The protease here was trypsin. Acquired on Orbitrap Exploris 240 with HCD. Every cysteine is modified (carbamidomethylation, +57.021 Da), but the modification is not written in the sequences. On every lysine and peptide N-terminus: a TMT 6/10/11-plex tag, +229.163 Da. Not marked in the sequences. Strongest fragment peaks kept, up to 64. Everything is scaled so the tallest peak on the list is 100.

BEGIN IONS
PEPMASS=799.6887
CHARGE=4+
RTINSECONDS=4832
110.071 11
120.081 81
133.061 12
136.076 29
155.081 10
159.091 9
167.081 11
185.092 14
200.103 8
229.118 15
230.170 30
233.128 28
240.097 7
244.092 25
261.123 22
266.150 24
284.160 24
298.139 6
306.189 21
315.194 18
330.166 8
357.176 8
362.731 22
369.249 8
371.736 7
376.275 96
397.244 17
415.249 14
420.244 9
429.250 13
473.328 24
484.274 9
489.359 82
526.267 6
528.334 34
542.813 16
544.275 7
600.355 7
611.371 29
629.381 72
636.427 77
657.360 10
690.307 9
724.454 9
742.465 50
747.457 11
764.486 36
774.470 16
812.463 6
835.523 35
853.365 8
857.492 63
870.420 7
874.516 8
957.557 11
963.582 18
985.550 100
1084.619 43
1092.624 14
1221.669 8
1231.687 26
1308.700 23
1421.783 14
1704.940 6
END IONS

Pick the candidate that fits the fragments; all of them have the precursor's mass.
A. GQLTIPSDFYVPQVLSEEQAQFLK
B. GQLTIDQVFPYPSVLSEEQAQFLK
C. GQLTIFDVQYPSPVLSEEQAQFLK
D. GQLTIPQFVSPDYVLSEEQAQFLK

B, peptide GQLTIDQVFPYPSVLSEEQAQFLK. How many b and y ions match? 14 for A, 19 for B, 16 for C and 14 for D.

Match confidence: 0.99
Interpreted peaks:
120.081,immonium F
136.076,immonium Y
167.081,int. PS-H2O
185.092,int. PS
200.103,int. QA
229.118,int. ID
230.170,intact tag
233.128,int. PY-CO
244.092,int. DQ
261.123,int. PY
266.150,int. PSV-H2O
284.160,int. PSV
330.166,int. TID
357.176,int. IDQ
376.275,y1
397.244,b2-H2O
415.249,b2
484.274,int. PSVLS
489.359,y2
528.334,b3
544.275,int. PYPSV
611.371,b4-H2O
629.381,b4
636.427,y3
657.360,int. PYPSVL
724.454,b5-H2O
742.465,b5
747.457,y4-NH3
764.486,y4
835.523,y5
857.492,b6
957.557,a7
963.582,y6
985.550,b7
1084.619,b8
1092.624,y7
1221.669,y8
1231.687,b9
1308.700,y9
1421.783,y10
1704.940,y13